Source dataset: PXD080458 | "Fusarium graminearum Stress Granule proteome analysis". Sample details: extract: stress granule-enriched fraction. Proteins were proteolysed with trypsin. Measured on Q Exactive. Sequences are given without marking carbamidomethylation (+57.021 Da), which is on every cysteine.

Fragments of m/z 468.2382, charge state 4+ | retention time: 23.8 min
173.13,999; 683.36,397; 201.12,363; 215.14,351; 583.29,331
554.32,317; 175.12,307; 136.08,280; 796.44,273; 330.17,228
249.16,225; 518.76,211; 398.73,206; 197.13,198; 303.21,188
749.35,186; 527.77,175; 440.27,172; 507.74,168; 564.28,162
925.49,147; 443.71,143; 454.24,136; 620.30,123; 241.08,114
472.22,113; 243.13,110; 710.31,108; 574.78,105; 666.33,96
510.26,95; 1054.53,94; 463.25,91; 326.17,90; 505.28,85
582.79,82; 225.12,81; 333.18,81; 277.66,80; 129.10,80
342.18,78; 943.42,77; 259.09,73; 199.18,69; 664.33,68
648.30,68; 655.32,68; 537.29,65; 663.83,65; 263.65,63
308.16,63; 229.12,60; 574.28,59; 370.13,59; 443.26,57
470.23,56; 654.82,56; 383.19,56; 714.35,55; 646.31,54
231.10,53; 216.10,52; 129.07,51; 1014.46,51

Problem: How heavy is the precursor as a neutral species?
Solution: From (m/z − 1.00728) × 4 we get 1868.924 Da.

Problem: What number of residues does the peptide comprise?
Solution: Length: 16 residues.

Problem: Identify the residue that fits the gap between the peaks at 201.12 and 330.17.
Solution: The match is glutamate (E): gap 129.05, residue mass 129.04.

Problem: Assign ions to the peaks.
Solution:
y1: 175.12
y2: 303.21
y3: 440.27
y4: 554.32
y4++: 277.66
y5: 683.36
y5++: 342.18
y6: 796.44
y6++: 398.73
y7: 925.49
y7++: 463.25
y8: 1054.53
y8++: 527.77
y11++: 663.83
y12++: 714.35
b2: 201.12
b3: 330.17
b4: 443.26
y4-NH3: 537.29
y5-NH3: 666.33
y5-H2O++: 333.18
y7-H2O++: 454.24
y8-H2O++: 518.76
y9-H2O++: 582.79
y9-NH3++: 583.29
y11-H2O++: 654.82
y11-NH3++: 655.32
a2: 173.13
LT-H2O internal: 197.13
LT internal: 215.14
SQ internal: 216.10
EL-H2O internal: 225.12
VE internal: 229.12
EE-CO internal: 231.10
EE-H2O internal: 241.08
EL internal: 243.13
EE internal: 259.09
y11++ M+1: 664.33

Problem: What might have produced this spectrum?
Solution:
1. TVELTGSQEELENHKR	0.99
Likely also present: YIIAGHEDGSVSR, charge 3, m/z 468.57; its peaks: y5 505.28, y6 620.30, y7 749.35, y9 943.42, y10 1014.46